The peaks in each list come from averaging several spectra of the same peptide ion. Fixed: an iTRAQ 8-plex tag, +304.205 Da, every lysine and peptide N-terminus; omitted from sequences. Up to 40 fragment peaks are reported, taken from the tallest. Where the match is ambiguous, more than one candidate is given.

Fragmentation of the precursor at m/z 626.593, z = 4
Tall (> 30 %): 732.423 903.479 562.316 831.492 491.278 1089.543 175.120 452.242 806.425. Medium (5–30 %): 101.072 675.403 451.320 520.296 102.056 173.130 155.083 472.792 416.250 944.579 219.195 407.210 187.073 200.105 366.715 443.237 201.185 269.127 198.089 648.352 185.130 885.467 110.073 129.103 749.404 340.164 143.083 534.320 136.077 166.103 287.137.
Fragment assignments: 175.12 -> y1; 407.21 -> y3; 520.30 -> y4; 648.35 -> y5; 749.40 -> y6; 806.43 -> y7; 903.48 -> y8; 452.24 -> y8++; 1089.54 -> y10; 491.28 -> b2; 562.32 -> b3; 675.40 -> b4; 732.42 -> b5; 831.49 -> b6; 944.58 -> b7; 885.47 -> y8-H2O; 443.24 -> y8-H2O++; 534.32 -> a3; 143.08 -> int. AA; 155.08 -> int. PG; 185.13 -> int. AI; 187.07 -> int. GE; 200.11 -> int. AQ; 269.13 -> int. AQS-H2O; 287.14 -> int. AQS; 101.07 -> imm Q; 102.06 -> imm E
Plausible peptides: {"GEAIGVIAAQSIGEPGTQLTMR": "very high, 99%"}
Modifications: only the fixed ones
Intensity explained: 79%
Organism: Escherichia coli

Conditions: The analysed material came from Escherichia coli. Peptide fragmentation: HCD.